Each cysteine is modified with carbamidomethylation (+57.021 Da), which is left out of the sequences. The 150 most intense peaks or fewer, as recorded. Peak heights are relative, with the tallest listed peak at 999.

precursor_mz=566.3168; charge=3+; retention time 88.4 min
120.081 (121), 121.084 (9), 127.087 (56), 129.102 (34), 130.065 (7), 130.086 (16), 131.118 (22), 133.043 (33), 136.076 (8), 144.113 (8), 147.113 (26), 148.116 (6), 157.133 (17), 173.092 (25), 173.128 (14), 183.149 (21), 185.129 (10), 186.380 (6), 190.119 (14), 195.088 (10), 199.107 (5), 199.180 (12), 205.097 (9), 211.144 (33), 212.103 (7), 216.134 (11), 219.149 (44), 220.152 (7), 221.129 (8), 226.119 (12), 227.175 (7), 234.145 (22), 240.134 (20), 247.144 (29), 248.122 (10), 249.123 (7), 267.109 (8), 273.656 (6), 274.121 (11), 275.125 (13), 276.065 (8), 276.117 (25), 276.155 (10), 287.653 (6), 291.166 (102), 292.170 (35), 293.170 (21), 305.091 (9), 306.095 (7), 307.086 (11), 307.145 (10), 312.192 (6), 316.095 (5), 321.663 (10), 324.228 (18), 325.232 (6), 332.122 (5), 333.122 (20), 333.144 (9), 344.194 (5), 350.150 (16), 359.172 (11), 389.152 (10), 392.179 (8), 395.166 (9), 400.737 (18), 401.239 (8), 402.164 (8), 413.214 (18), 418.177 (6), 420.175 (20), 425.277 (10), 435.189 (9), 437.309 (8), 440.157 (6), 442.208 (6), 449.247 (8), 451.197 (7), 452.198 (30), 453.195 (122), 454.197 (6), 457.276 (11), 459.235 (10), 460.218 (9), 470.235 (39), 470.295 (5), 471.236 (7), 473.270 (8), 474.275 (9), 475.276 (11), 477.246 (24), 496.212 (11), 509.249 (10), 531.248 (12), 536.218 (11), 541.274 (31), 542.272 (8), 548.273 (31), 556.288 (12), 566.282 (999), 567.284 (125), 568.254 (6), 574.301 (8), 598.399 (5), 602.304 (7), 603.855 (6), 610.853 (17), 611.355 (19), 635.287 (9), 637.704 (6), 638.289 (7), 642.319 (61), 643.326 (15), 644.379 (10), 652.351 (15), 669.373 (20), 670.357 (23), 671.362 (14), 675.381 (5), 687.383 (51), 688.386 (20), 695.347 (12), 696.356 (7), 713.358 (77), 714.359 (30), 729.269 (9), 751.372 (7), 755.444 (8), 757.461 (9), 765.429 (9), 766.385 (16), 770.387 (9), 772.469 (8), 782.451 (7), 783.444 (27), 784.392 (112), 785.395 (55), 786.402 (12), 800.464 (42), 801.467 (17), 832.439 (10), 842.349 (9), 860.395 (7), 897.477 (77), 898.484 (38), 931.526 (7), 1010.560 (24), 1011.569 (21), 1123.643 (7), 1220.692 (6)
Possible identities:
1. (carb)-KGFTPLILAATAGHEK - 85%
PTMs: carbamylation on the N-terminus | Formula: C77H125N21O22 | Monoisotopic mass: 1695.9308 Da | Error: -1.3 ppm | Intensity explained: 41% | Source protein: Ankyrin repeat domain-containing protein 17 isoform X1 (LOC113496677, A0A7E5VUF2) | Position in protein: 1290-1305 | Residues whose order the peaks leave open: K1-T4
Ion assignments: 120.081 F immonium, 121.084 F immonium isotope, 129.102 y1-H2O+, 130.086 y1-NH3+, 144.113 a1+, 147.113 y1+, 148.116 y1+ isotope, 157.133 int. LA-CO, 173.092 int. AT, 183.149 int. PL-CO, 185.129 int. LA, 195.088 int. GH, 199.107 int. TP, 199.180 int. LI-CO, 205.097 int. GF, 211.144 int. PL, 212.103 b2-NH3+, 221.129 int. FT-CO, 227.175 int. LI, 249.123 int. FT, 267.109 int. HE, 276.155 y2+, 287.653 b5++, 312.192 int. TPL, 321.663 y6++, 324.228 int. PLI, 325.232 int. PLI isotope, 344.194 b6++, 359.172 b3-NH3+, 395.166 int. AGHE, 400.737 b7++, 401.239 b7++ isotope, 413.214 y3+, 425.277 int. TPLI, 437.309 int. PLIL, 449.247 y9++, 457.276 b8++, 459.235 b4-H2O+, 460.218 b4-NH3+, 470.235 y4+, 471.236 y4+ isotope, 477.246 b4+, 541.274 y5+, 542.272 y5+ isotope, 556.288 b5-H2O+, 574.301 b5+, 610.853 y12++, 611.355 y12++ isotope, 642.319 y6+, 643.326 y6+ isotope, 669.373 b6-H2O+, 670.357 b6-NH3+, 671.362 b6-NH3+ isotope, 687.383 b6+, 688.386 b6+ isotope, 695.347 y7-H2O+, 696.356 y7-H2O+ isotope, 713.358 y7+, 714.359 y7+ isotope, 766.385 y8-H2O+, 772.469 a7+, 782.451 b7-H2O+, 783.444 b7-NH3+, 784.392 y8+, 785.395 y8+ isotope, 786.402 y8+ 2nd isotope, 800.464 b7+, 801.467 b7+ isotope, 897.477 y9+, 898.484 y9+ isotope, 1010.560 y10+, 1011.569 y10+ isotope, 1123.643 y11+, 1220.692 y12+

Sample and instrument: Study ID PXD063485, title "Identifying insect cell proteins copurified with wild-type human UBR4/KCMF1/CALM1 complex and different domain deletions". Organism of origin: Trichoplusia ni. Sample details: strain: High Five cells; material: purified recombinant human UBR4/KCMF1/CALM1 complex with copurified insect proteins; extract: HisTrap affinity and size-exclusion purification. Cleavage enzyme: trypsin. Acquisition details: instrument Orbitrap Exploris 480, fragmentation HCD.